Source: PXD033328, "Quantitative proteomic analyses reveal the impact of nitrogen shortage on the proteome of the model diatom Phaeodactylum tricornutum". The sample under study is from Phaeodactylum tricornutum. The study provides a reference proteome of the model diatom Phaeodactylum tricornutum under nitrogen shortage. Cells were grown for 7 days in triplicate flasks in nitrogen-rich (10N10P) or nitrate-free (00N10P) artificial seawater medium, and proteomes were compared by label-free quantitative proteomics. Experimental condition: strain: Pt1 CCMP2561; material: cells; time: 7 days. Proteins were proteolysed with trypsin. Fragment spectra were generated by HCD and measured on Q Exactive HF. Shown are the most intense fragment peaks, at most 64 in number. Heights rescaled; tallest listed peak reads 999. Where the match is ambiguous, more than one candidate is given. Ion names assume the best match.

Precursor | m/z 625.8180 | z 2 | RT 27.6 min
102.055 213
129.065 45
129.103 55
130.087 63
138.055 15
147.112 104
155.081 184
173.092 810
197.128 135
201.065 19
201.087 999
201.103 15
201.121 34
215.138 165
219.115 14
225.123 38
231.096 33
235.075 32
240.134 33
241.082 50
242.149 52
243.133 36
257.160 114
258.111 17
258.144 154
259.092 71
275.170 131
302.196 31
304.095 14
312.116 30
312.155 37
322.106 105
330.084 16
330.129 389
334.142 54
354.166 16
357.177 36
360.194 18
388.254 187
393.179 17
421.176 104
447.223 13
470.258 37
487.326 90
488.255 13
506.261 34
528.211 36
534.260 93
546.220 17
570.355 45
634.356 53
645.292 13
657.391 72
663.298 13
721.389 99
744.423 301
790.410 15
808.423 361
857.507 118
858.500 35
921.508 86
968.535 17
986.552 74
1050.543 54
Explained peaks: 102.055 [imm(E)], 129.103 [y1-H2O], 130.087 [y1-NH3], 147.112 [y1], 173.092 [a2], 201.087 [b2], 201.121 [IS internal], 215.138 [EI-CO internal], 225.123 [EI-H2O internal], 231.096 [EE-CO internal], 235.075 [SM(+15.99) internal], 241.082 [EE-H2O internal], 242.149 [LQ internal], 243.133 [EI internal], 257.160 [y2-H2O], 258.144 [y2-NH3], 259.092 [EE internal], 275.170 [y2], 304.095 [SSM(+15.99)-H2O internal], 312.116 [b3-H2O], 322.106 [SSM(+15.99) internal], 330.129 [b3], 334.142 [SM(+15.99)V internal], 360.194 [M(+15.99)VL internal], 388.254 [y3], 421.176 [SSM(+15.99)V internal], 447.223 [SM(+15.99)VL internal], 487.326 [y4], 488.255 [M(+15.99)VLQ internal], 634.356 [y5], 657.391 [y6-CH4SO], 721.389 [y6], 744.423 [y7-CH4SO], 790.410 [y7-H2O], 808.423 [y7], 857.507 [y8-CH4SO], 921.508 [y8], 986.552 [y9-CH4SO], 1050.543 [y9]
Plausible peptides:
- AEEISSM(+15.99)VLQK (confidence 99%)
Molecular formula: C52H91N13O20S
Precursor error: -0.8 ppm
Matched intensity: 85%
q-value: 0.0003
Source protein: Protein heat shock protein Hsp70 (HSP70A, B7FQ84)